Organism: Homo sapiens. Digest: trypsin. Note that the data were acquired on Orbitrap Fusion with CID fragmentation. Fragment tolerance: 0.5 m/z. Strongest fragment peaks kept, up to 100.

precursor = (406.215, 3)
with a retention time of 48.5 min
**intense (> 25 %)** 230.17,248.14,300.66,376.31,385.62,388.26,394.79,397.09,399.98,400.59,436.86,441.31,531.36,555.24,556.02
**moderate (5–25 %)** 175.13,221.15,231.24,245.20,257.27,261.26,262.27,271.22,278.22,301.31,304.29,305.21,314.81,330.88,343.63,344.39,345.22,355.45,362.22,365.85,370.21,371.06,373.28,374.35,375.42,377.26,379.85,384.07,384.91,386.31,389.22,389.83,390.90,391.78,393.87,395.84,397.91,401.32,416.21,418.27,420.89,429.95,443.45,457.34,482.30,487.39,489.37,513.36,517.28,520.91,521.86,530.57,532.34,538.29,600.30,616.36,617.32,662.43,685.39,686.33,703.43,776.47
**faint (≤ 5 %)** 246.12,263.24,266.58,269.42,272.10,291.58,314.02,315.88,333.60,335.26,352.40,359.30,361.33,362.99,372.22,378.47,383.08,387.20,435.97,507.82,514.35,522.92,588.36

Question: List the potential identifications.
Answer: (tmt)-STLMNHER (almost certain)

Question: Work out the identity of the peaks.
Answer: 175.13 [y1]; 278.22 [y4++]; 304.29 [y2]; 343.63 [y5++]; 418.27 [b2]; 441.31 [y3]; 457.34 [b6++]; 521.86 [b7++]; 531.36 [b3]; 532.34 [b3 isotope]; 555.24 [y4]; 662.43 [b4]; 686.33 [y5]; 776.47 [b5]

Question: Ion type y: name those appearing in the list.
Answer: y1, y2, y3, y4 and y5.

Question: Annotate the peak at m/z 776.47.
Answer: The ion observed at m/z 776.47 is b5. It represents the first 5 residues (STLMN), charge 1+.